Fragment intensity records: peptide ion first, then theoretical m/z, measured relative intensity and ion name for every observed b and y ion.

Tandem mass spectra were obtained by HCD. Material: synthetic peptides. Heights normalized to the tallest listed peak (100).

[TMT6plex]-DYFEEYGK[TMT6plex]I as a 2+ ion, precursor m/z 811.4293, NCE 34
[
345.197=100 b1
489.360=15 y2
508.260=45 b2
546.381=45 y3
655.329=29 b3
709.445=43 y4
745.882=32 b8(2+)
784.371=41 b4
838.487=27 y5
913.414=48 b5
967.530=20 y6
1076.477=17 b6
1114.598=20 y7
1133.499=11 b7
1277.661=16 y8
]

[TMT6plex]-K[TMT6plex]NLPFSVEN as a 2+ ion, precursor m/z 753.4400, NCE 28
[
133.061=2 y1
262.103=5 y2
361.172=2 y3
448.204=2 y4
456.308=3 b4(2+)
529.842=19 b5(2+)
573.358=38 b6(2+)
587.428=3 b1
622.892=51 b7(2+)
687.413=100 b8(2+)
692.325=12 y6
701.471=5 b2
805.409=1 y7
814.555=16 b3
1058.676=2 b5
1145.708=3 b6
1244.777=3 b7
]

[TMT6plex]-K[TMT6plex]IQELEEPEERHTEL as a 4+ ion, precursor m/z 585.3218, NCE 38
[
132.102=9 y1
294.218=6 b1(2+)
350.760=14 b2(2+)
362.192=2 y3
392.701=2 y6(2+)
414.789=28 b3(2+)
479.310=100 b4(2+)
499.251=2 y4
505.749=7 y8(2+)
535.852=46 b5(2+)
600.374=75 b6(2+)
614.012=20 b11(3+)
655.352=4 y5
659.698=8 b12(3+)
664.895=40 b7(2+)
693.381=1 b13(3+)
700.512=1 b2
713.421=2 b8(2+)
736.395=3 b14(3+)
777.943=4 b9(2+)
784.395=7 y6
842.464=3 b10(2+)
913.437=5 y7
920.514=1 b11(2+)
957.613=2 b4
1010.490=12 y8
1139.533=1 y9
1199.740=1 b6
]

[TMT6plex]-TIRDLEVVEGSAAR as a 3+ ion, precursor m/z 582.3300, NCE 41
[
175.119=100 y1
246.156=10 y2
300.705=14 b3(2+)
317.193=12 y3
331.218=18 b1
345.182=2 y7(2+)
358.219=61 b4(2+)
404.225=9 y4
414.761=38 b5(2+)
444.302=20 b2
461.247=80 y5
479.282=74 b6(2+)
528.816=45 b7(2+)
578.350=32 b8(2+)
590.289=66 y6
600.403=2 b3
642.872=28 b9(2+)
651.344=3 y12(2+)
671.382=35 b10(2+)
689.358=59 y7
707.886=5 y13(2+)
714.898=17 b11(2+)
750.417=5 b12(2+)
785.936=10 b13(2+)
788.426=34 y8
828.514=9 b5
917.469=14 y9
957.557=14 b6
1030.553=13 y10
1056.625=9 b7
1145.580=8 y11
1155.693=2 b8
1414.765=1 y13
]

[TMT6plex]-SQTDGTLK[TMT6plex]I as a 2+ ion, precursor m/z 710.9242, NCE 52
[
317.202=100 b1
445.261=54 b2
489.360=36 y2
546.308=14 b3
602.444=9 y3
661.335=81 b4
718.357=26 b5
760.513=6 y5
819.405=16 b6
]

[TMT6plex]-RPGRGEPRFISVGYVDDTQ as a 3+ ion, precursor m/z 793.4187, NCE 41
[
147.076=100 y1
248.124=36 y2
348.727=5 b4(2+)
377.238=6 b5(2+)
386.271=42 b1
441.759=28 b6(2+)
540.346=7 b3
568.336=9 b8(2+)
698.412=4 b10(2+)
753.468=6 b5
791.462=6 b12(2+)
819.973=23 b13(2+)
882.511=12 b6
901.505=11 b14(2+)
951.039=5 b15(2+)
1008.552=10 b16(2+)
]

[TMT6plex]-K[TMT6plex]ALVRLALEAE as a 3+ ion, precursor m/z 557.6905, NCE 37
[
148.060=100 y1
219.098=66 y2
294.218=21 b1(2+)
329.736=17 b2(2+)
348.140=2 y3
386.278=28 b3(2+)
435.812=15 b4(2+)
461.224=2 y4
513.863=13 b5(2+)
570.405=11 b6(2+)
587.428=4 b1
605.924=38 b7(2+)
662.466=28 b8(2+)
726.987=89 b9(2+)
762.505=13 b10(2+)
801.446=4 y7
900.515=6 y8
1013.599=6 y9
1084.636=9 y10
]

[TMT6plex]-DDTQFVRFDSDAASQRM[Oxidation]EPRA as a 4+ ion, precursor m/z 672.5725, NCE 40
[
246.156=2 y2
343.209=100 y3
345.197=7 b1
460.224=31 b2
472.251=5 y4
531.261=3 y9(2+)
546.288=8 b7(2+)
561.272=9 b3
566.780=10 y10(2+)
619.287=2 y5
619.822=2 b8(2+)
667.810=2 y12(2+)
677.335=31 b9(2+)
689.330=29 b4
690.334=18 b16(3+)
709.673=2 y18(3+)
720.852=5 b10(2+)
743.355=6 y19(3+)
775.388=2 y6
778.365=84 b11(2+)
782.360=4 b18(3+)
798.857=2 y14(2+)
813.883=26 b12(2+)
836.399=21 b5
849.402=13 b13(2+)
892.918=5 b14(2+)
935.467=4 b6
956.947=4 b15(2+)
]

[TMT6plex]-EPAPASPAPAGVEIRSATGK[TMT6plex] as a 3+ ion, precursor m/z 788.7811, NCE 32
[
359.213=100 b1
481.303=30 y7(2+)
527.303=20 b3
692.414=5 y5
707.914=10 y12(2+)
782.425=10 b6
791.959=25 y14(2+)
835.475=10 y15(2+)
919.520=30 y17(2+)
950.514=5 b8
1003.565=60 y19(2+)
]

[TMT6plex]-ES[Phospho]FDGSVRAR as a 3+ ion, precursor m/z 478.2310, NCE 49
[
175.119=92 y1
201.632=3 y3(2+)
246.156=53 y2
251.166=10 y4(2+)
294.682=7 y5(2+)
323.193=100 y6(2+)
359.213=50 b1
380.707=4 y7(2+)
402.257=4 y3
454.241=5 y8(2+)
501.326=3 y4
588.358=2 y5
645.379=7 y6
760.406=3 y7
]

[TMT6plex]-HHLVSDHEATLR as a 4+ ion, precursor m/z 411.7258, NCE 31
[
175.119=45 y1
195.129=6 y3(2+)
230.648=2 y4(2+)
288.203=22 y2
306.838=12 b6(3+)
352.524=22 b7(3+)
363.698=18 y6(2+)
367.229=4 b1
389.251=59 y3
395.539=31 b8(3+)
419.218=8 b9(3+)
459.753=80 b6(2+)
460.288=100 y4
528.283=45 b7(2+)
589.330=55 y5
726.389=12 y6
918.500=4 b6
]

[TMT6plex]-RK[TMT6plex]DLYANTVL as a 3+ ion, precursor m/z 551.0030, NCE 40
[
132.102=10 y1
231.170=4 y2
386.271=1 b1
429.782=33 b3(2+)
486.324=5 b4(2+)
567.855=16 b5(2+)
603.374=19 b6(2+)
660.395=100 b7(2+)
710.919=13 b8(2+)
858.556=2 b3
]

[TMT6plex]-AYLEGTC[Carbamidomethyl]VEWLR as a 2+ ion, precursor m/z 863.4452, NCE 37
[
175.119=50 y1
288.203=7 y2
301.207=59 b1
464.271=47 b2
474.282=28 y3
577.355=25 b3
603.325=4 y4
702.393=3 y5
706.397=25 b4
763.419=12 b5
862.424=4 y6
864.466=100 b6
963.472=3 y7
1020.493=24 y8
1024.497=13 b7
1123.566=6 b8
1149.536=11 y9
1252.608=13 b9
1262.620=10 y10
1425.683=6 y11
1551.771=2 b11
]

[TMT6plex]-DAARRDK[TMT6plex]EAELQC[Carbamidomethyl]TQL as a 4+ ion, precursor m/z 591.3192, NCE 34
[
132.102=27 y1
260.160=9 y2
267.163=2 b5(3+)
305.505=5 b6(3+)
322.190=1 b4(2+)
345.197=27 b1
361.208=2 y3
400.240=8 b5(2+)
416.234=2 b2
424.591=2 b7(3+)
457.754=7 b6(2+)
467.605=16 b8(3+)
491.284=6 b9(3+)
534.298=40 b10(3+)
571.993=30 b11(3+)
614.679=100 b12(3+)
668.023=7 b13(3+)
673.360=5 y15(3+)
701.705=19 b14(3+)
744.392=18 b15(3+)
800.944=4 b10(2+)
857.486=4 b11(2+)
921.515=4 b12(2+)
]